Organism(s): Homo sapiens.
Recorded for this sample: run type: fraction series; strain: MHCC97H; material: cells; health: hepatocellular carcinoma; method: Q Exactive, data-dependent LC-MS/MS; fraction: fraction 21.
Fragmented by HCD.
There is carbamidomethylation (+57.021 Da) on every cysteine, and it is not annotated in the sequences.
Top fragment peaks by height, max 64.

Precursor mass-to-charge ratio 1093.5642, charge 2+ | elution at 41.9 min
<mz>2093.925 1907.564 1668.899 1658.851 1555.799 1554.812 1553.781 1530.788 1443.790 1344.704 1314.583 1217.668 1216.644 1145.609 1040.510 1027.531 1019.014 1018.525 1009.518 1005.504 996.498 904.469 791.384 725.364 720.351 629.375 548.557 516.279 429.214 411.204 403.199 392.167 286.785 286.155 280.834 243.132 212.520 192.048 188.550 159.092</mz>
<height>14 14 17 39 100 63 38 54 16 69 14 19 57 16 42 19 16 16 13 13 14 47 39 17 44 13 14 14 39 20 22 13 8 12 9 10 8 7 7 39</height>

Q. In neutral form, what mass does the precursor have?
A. Neutral mass = 2 × (m/z − 1.00728) = 2185.114 Da.

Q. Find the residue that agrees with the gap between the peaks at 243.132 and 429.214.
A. The gap is 186.082, which matches tryptophan (W), residue mass 186.079.

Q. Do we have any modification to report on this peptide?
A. Negative.

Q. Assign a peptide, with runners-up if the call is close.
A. ELWVQSVQAQILASLQGCR
Estimated confidence: 90%

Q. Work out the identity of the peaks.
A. y3+ 392.167; y6+ 720.351; y7+ 791.384; y8+ 904.469; y10+ 1145.609; y11+ 1216.644; y12+ 1344.704; y13+ 1443.790; y14+ 1530.788; y15+ 1658.851; b2+ 243.132; b3+ 429.214; b3-H2O+ 411.204; b6-H2O+ 725.364; internal WV 286.155; immonium W 159.092

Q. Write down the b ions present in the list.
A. b2 and b3.

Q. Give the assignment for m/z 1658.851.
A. m/z 1658.851 = y15+; the last 15 residues (QSVQAQILASLQGCR), charge 1+.

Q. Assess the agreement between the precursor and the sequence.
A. From the calculated m/z, 1093.5730, an error of -8.0 ppm follows.

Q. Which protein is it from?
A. Arf-GAP with GTPase, ANK repeat and PH domain-containing protein 3 (AGAP3, Q96P47), residues 594 to 612.